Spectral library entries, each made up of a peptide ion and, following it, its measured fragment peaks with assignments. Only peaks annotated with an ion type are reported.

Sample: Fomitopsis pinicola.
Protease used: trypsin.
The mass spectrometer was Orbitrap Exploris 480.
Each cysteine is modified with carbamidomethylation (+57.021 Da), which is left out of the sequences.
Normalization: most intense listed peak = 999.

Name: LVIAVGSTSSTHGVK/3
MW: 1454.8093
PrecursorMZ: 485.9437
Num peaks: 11
129.102 345 y1-H2O
130.087 111 y1-NH3
147.114 265 y1
185.165 999 a2
213.161 531 b2
440.266 122 y4
715.381 136 y7
903.452 164 y9
960.477 548 y10
1059.536 169 y11
1130.600 116 y12
Estimated confidence: very high, 99%

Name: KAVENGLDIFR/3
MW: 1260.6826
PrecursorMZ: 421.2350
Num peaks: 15
120.080 306 imm. F
171.114 65 internal AV
175.119 325 y1
183.113 57 b2-NH3
201.124 210 internal VE-CO
229.119 113 internal VE
299.207 81 b3
305.162 122 y2-NH3
322.188 324 y2
428.257 198 b4
435.273 284 y3
550.298 999 y4
581.311 96 b6-H2O
582.294 161 b6-NH3
599.314 381 b6
Estimated confidence: very high, 99%